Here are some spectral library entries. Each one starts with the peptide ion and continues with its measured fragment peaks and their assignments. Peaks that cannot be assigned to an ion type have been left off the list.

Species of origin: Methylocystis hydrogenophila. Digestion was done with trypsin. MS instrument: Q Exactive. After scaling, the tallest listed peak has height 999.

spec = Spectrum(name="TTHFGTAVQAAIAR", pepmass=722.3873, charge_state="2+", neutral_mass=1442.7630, mass=np.array([322.151, 340.161, 459.233, 487.230, 501.315, 544.253, 621.341, 629.374, 671.871, 672.370, 698.329, 713.387, 728.434, 799.477, 900.526, 957.547, 1104.616, 1241.672]), intensity=np.array([187, 539, 99, 150, 58, 52, 763, 104, 44, 50, 36, 107, 185, 189, 158, 999, 815, 55]), ann=["b3-H2O", "b3", "a4", "b4", "y5", "b5", "y12 2+", "y6", "y13 2+", "y13 2+ M+1", "b7-H2O", "prec-H2O 2+", "y7", "y8", "y9", "y10", "y11", "y12"])
Estimated confidence: 99%

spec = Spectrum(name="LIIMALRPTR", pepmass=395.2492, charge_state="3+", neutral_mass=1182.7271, mass=np.array([86.097, 104.053, 112.087, 175.119, 199.180, 217.137, 227.175, 245.132, 316.168, 357.225, 373.219, 414.234, 422.745, 470.280, 479.287, 512.295, 535.829, 625.378, 696.415, 827.454, 844.480]), intensity=np.array([728, 14, 15, 68, 361, 74, 80, 35, 18, 34, 40, 12, 188, 11, 999, 16, 265, 25, 85, 55, 12]), ann=["imm(L/I)", "imm(M)", "imm(R-NH3)", "y1", "a2", "int(IM-CO)", "b2", "int(IM)", "int(IMA)", "y6 2+", "y3", "y7-NH3 2+", "y7 2+", "y8-H2O 2+", "y8 2+", "y4-NH3", "y9 2+", "y5-NH3", "y6-NH3", "y7-NH3", "y7"])
Estimated confidence: 99%

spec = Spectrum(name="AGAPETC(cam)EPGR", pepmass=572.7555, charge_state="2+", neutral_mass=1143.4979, mass=np.array([84.045, 101.071, 129.066, 155.082, 169.097, 175.119, 199.108, 200.103, 227.103, 328.152, 329.193, 458.235, 464.203, 473.208, 508.728, 618.268, 719.314, 848.357, 945.411]), intensity=np.array([33, 67, 140, 81, 34, 59, 99, 75, 218, 56, 175, 61, 232, 999, 59, 101, 326, 149, 239]), ann=["imm(E-H2O)", "a2", "b2", "int(PG)", "int(AP)", "y1", "int(PE-CO)", "b3", "int(PE)", "int(PET)", "y3", "y4", "y8-H2O 2+", "y8 2+", "y9 2+", "y5", "y6", "y7", "y8"])
Estimated confidence: 99%